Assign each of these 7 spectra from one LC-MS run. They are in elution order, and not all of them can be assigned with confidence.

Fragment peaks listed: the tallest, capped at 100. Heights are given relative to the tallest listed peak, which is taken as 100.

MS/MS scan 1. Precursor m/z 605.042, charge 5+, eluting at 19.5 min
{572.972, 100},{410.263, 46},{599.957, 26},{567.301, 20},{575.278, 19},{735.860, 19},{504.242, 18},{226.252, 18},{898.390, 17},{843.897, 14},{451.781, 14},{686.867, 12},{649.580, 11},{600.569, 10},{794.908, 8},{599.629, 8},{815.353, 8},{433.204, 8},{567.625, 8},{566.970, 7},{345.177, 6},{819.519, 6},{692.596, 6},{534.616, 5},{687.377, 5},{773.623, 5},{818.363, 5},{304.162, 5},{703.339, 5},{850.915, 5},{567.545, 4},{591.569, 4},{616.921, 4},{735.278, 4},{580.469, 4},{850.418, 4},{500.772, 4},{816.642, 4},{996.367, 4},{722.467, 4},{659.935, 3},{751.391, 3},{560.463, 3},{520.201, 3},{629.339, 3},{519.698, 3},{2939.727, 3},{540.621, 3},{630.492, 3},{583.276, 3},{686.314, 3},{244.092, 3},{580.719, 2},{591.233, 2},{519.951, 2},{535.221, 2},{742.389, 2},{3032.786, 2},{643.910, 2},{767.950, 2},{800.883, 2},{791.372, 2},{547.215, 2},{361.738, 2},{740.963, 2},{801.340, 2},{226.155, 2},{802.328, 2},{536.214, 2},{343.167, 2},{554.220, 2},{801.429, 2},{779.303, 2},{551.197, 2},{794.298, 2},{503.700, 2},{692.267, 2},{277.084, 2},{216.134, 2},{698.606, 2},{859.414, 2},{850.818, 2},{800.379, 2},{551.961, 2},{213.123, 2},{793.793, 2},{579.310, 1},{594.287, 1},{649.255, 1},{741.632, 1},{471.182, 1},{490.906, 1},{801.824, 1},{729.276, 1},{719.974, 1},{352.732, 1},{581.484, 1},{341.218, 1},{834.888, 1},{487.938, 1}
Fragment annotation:
- 304.162: y2
- 433.204: y3
- 504.242: y4
- 575.278: y5
- 703.339: y6
- 818.363: y7
- 793.793: b13^2
- 850.818: b14^2
- 567.545: b14^3
- 600.569: b15^3
- 649.580: b16^3
- 692.596: b17^3
- 735.278: b18^3
- 773.623: b19^3
- 686.314: y6-NH3
- 343.167: y6-H2O^2
- 801.340: y7-NH3
- 801.824: b14-H3PO4^2
- 794.298: b13^2 M+1
- 802.328: b14-H3PO4^2 M+1
Peptide matches:
1. HS[Phospho]EENQSPHHHAN[Deamidated]NVM[Oxidation]EQDQAAEER, probability 60%
2. HS[Phospho]EEN[Deamidated]QSPHHHANNVM[Oxidation]EQDQAAEER, probability 15%
3. HS[Phospho]EENQSPHHHANN[Deamidated]VM[Oxidation]EQDQAAEER, probability 10%

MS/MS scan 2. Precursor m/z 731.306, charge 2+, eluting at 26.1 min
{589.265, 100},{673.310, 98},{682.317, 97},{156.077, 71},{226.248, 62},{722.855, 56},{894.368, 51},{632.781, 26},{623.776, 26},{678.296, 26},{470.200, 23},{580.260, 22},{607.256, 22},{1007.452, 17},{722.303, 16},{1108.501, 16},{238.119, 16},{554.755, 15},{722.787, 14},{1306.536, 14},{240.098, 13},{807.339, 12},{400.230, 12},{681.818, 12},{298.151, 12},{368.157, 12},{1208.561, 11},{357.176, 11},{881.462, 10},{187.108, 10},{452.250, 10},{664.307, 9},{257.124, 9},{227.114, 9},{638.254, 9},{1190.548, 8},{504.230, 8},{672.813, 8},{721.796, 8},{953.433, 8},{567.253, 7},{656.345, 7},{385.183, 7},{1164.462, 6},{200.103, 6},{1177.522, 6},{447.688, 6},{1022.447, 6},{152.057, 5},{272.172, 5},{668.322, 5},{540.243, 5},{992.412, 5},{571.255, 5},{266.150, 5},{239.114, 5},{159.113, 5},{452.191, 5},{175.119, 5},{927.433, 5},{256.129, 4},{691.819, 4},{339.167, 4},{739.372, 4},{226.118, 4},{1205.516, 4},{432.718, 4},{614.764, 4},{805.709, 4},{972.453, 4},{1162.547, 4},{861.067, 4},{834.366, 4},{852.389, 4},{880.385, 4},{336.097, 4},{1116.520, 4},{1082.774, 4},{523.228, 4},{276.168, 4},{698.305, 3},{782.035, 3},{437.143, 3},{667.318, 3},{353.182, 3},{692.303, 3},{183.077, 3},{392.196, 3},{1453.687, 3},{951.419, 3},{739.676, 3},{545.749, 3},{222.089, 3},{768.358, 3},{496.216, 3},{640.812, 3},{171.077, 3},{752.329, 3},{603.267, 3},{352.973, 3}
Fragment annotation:
- 156.077: y1
- 227.114: y2
- 298.151: y3
- 470.200: y5
- 607.256: y6
- 678.296: y7
- 807.339: y8
- 894.368: y9
- 447.688: y9^2
- 1007.452: y10
- 504.230: y10^2
- 1108.501: y11
- 554.755: y11^2
- 638.254: y12^2
- 187.108: b2
- 992.412: b9
- 1164.462: b11
- 1306.536: b13
- 452.191: y5-H2O
- 545.749: y11-H2O^2
- 1177.522: y12-H3PO4
- 589.265: y12-H3PO4^2
- 632.781: y13-H3PO4^2
- 256.129: b3-H3PO4
- 336.097: b3-H2O
- 357.176: b4-H3PO4
- 437.143: b4-H2O
- 1208.561: b13-H3PO4
- 159.113: a2
- 682.317: precursor-H3PO4^2
- 722.303: precursor-H2O^2
- 722.787: precursor-NH3^2
Peptide matches:
1. VSS[Phospho]TLSEAHGDAAH, probability 99%

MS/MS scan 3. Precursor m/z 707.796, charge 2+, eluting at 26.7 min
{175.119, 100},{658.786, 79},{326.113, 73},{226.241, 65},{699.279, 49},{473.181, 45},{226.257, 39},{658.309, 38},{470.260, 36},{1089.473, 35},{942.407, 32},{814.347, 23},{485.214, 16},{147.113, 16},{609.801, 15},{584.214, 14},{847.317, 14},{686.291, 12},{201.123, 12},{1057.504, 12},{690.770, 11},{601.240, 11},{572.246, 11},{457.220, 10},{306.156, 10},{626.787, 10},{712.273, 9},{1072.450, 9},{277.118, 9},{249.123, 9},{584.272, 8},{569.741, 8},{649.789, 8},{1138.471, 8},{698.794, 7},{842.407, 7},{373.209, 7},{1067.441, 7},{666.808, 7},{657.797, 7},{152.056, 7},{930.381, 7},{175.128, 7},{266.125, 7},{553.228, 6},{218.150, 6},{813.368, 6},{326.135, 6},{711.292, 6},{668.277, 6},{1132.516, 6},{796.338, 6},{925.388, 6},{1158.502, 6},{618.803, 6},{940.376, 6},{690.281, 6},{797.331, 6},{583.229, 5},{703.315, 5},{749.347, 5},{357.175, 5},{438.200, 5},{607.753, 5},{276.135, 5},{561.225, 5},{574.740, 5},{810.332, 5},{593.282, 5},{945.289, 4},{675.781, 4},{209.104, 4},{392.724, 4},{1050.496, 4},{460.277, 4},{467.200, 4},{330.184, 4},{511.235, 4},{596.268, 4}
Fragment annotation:
- 175.119: y1
- 326.113: y2
- 473.181: y3
- 601.240: y4
- 930.381: y7
- 1067.441: y8
- 1138.471: y9
- 569.741: y9^2
- 277.118: b2
- 485.214: b4
- 572.246: b5
- 686.291: b6
- 814.347: b7
- 942.407: b8
- 1089.473: b9
- 583.229: y4-H2O
- 584.214: y4-NH3
- 712.273: y5-NH3
- 561.225: y9-NH3^2
- 467.200: b4-H2O
- 668.277: b6-H2O
- 796.338: b7-H2O
- 925.388: b8-NH3
- 1072.450: b9-NH3
- 249.123: a2
- 457.220: a4
- 698.794: precursor-H2O^2
- 699.279: precursor-NH3^2
- 209.104: AH internal
- 276.135: QF internal
Peptide matches:
1. FEAHSNQQFC[Trioxidation]R, probability 90%

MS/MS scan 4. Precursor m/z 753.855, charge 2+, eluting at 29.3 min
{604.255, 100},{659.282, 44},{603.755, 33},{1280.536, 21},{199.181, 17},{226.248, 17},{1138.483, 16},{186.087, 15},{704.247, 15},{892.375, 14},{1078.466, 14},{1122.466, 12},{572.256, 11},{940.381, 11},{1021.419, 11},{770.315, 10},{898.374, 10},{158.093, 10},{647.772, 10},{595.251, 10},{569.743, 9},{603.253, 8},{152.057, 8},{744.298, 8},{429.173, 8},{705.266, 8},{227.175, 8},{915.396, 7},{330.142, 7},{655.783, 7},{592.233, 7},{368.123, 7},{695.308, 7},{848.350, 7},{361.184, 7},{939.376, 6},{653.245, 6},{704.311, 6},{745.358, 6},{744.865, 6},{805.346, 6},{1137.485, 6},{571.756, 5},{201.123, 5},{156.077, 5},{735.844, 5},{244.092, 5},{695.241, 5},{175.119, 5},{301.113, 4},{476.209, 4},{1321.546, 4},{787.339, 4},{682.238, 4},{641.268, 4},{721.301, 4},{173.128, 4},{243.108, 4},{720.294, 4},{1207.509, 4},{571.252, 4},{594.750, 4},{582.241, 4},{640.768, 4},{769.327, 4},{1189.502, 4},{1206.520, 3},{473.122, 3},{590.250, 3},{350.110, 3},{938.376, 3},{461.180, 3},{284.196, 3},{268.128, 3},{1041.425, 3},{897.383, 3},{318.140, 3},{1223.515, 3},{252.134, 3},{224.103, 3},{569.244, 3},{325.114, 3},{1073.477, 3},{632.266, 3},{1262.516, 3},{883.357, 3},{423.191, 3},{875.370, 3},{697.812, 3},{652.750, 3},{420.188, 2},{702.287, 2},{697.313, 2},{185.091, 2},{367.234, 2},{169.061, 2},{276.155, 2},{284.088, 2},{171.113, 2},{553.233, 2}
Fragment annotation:
- 175.119: y1
- 361.184: y3
- 476.209: y4
- 590.250: y5
- 805.346: y7
- 892.375: y8
- 1021.419: y9
- 1122.466: y10
- 1223.515: y11
- 1280.536: y12
- 640.768: y12^2
- 697.313: y13^2
- 227.175: b2
- 284.196: b3
- 158.093: y1-NH3
- 787.339: y7-H2O
- 603.253: y11-H2O^2
- 1262.516: y12-H2O
- 367.234: b4-H2O
- 199.181: a2
- 330.142: TNN internal
- 641.268: y12^2 M+1
- 697.812: y13^2 M+1
Peptide matches:
1. LLGTTESTNNN[Deamidated]GER, probability 98%

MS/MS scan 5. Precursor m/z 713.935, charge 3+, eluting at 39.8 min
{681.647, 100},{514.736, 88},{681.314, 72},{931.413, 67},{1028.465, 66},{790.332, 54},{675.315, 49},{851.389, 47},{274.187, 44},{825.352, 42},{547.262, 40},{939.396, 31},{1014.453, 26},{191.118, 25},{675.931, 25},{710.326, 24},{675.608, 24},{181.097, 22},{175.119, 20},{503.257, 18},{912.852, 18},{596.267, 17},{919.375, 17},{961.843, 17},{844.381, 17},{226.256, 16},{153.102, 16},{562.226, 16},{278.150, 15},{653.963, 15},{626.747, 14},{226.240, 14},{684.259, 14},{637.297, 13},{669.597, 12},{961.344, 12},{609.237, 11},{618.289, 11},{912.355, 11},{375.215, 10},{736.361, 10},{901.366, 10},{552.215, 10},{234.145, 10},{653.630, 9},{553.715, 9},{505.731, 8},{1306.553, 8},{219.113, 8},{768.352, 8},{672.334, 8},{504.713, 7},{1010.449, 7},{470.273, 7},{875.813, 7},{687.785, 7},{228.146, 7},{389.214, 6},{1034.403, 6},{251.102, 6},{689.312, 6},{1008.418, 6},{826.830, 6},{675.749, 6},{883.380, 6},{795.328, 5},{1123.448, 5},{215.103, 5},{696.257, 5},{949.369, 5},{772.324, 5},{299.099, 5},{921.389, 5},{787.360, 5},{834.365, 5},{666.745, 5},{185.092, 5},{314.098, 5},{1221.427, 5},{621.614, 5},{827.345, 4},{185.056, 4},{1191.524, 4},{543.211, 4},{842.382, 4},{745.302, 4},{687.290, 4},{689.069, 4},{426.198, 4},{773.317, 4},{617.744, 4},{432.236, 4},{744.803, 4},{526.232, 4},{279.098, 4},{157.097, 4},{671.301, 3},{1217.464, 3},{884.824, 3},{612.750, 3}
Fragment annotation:
- 175.119: y1
- 274.187: y2
- 389.214: y3
- 503.257: y4
- 618.289: y5
- 790.332: y7
- 919.375: y8
- 1034.403: y9
- 228.146: b2
- 375.215: b3
- 432.236: b4
- 547.262: b5
- 710.326: b6
- 825.352: b7
- 939.396: b8
- 1221.427: b10
- 772.324: y7-H2O
- 901.366: y8-H2O
- 552.215: y10-H3PO4^2
- 1217.464: y11-H3PO4
- 609.237: y11-H3PO4^2
- 666.745: y12-H3PO4^2
- 921.389: b8-H2O
- 1008.418: b9-H3PO4
- 504.713: b9-H3PO4^2
- 1123.448: b10-H3PO4
- 562.226: b10-H3PO4^2
- 626.747: b11-H3PO4^2
- 684.259: b12-H3PO4^2
- 884.824: b16-H3PO4^2
Peptide matches:
1. RAFGDYDNS[Phospho]DEDGDNDVR, probability 99%

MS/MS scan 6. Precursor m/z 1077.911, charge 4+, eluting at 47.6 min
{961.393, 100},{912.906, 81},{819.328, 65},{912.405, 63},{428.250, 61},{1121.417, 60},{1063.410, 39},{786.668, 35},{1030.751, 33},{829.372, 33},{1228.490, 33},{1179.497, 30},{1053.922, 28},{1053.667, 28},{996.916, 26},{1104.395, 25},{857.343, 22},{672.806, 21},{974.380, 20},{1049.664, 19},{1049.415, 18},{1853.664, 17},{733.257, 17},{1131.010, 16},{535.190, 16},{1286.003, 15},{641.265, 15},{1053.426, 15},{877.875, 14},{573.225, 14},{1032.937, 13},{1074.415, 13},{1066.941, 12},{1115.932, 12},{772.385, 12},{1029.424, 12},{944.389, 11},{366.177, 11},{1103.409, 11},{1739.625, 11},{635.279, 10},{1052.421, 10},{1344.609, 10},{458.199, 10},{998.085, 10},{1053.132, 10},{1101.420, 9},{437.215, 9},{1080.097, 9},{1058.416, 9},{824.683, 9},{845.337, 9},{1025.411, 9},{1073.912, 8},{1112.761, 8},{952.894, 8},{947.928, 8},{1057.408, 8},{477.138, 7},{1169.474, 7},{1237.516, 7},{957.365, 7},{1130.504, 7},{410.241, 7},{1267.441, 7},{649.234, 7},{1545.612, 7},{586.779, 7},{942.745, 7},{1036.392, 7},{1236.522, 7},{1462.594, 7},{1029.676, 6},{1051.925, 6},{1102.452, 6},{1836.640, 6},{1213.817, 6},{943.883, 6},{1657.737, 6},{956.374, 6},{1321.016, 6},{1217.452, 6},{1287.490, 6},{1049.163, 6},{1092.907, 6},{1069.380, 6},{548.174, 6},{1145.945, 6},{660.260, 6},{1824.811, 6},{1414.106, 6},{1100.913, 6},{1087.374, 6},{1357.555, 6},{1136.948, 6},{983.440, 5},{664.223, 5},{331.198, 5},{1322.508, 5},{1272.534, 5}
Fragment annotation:
- 331.198: y3
- 428.250: y4
- 772.385: y7
- 586.779: y10^2
- 1344.609: y12
- 672.806: y12^2
- 1657.737: y15
- 829.372: y15^2
- 961.393: y17^2
- 641.265: y17^3
- 996.916: y18^2
- 1115.932: y20^2
- 1228.490: y22^2
- 819.328: y22^3
- 857.343: y23^3
- 1321.016: y24^2
- 1462.594: y27^2
- 1063.410: y29^3
- 458.199: b4
- 573.225: b5
- 660.260: b6
- 845.337: b8
- 974.380: b9
- 1121.417: b10
- 1739.625: b16
- 1853.664: b17
- 410.241: y4-H2O
- 912.405: y17-H3PO4^2
- 952.894: y17-NH3^2
- 947.928: y18-H3PO4^2
- 983.440: y19-H3PO4^2
- 1066.941: y20-H3PO4^2
- 1179.497: y22-H3PO4^2
- 1236.522: y23-H3PO4^2
- 1545.612: y29-H3PO4^2
- 956.374: b9-H2O
- 957.365: b9-NH3
- 1103.409: b10-H2O
- 1104.395: b10-NH3
- 1287.490: b12-H3PO4
- 1836.640: b17-NH3
- 1053.426: precursor-H3PO4^4
- 477.138: PS[Phospho]PD internal
- 535.190: PQS[Phospho]AA internal
- 548.174: PS[Phospho]PDA internal
- 912.906: y17-H3PO4^2 M+1
- 1053.667: precursor-H3PO4^4 M+1
- 1053.922: precursor-H3PO4^4 M+2
Peptide matches:
1. SQNQDSGQEM[Oxidation]PS[Phospho]PDAANPQS[Phospho]AAPS[Phospho]PTDGDREDQSEPPSK, probability 95%

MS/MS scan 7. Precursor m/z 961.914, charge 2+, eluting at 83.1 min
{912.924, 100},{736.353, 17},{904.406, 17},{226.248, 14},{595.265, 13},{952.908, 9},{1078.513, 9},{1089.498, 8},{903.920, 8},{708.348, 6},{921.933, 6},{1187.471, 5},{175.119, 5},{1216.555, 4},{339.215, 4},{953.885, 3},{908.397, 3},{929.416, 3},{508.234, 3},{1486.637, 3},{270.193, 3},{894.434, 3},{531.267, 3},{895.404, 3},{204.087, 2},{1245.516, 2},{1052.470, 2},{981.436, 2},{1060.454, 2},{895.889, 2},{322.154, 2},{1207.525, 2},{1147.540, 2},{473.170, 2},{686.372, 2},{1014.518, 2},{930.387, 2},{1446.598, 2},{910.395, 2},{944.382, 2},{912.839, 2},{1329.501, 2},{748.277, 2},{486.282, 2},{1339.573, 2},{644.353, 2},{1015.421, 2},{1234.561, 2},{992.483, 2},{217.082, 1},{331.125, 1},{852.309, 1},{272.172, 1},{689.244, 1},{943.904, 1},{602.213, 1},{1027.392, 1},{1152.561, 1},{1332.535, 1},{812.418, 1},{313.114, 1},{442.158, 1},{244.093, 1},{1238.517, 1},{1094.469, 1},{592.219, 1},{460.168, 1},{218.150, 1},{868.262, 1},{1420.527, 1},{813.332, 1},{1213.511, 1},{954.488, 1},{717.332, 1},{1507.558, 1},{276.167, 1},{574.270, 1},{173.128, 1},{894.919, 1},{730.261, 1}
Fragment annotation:
- 175.119: y1
- 736.353: y6
- 908.397: y8
- 1094.469: y10
- 1238.517: y12
- 1339.573: y13
- 1486.637: y14
- 270.193: b2
- 1015.421: b9
- 1187.471: b11
- 339.215: b3-H3PO4
- 486.282: b4-H3PO4
- 644.353: b6-H3PO4
- 1089.498: b11-H3PO4
- 912.924: precursor-H3PO4^2
- 952.908: precursor-H2O^2
- 244.093: GEG internal
- 331.125: GSGE internal
Peptide matches:
1. RLS[Phospho]FTGSGEGN[Deamidated]GGFWNR, probability 80%

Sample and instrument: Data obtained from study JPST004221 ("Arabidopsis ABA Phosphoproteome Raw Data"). Biological source: Arabidopsis thaliana. The sample: strain: Col-0; genotype: wild type; material: root; treatment: abscisic acid (ABA); dose: 50 µM; time: 0 min; extract: phosphopeptide enrichment (HAMMOC). The digesting enzyme was trypsin. Precursors were fragmented using HCD; instrument: Q Exactive.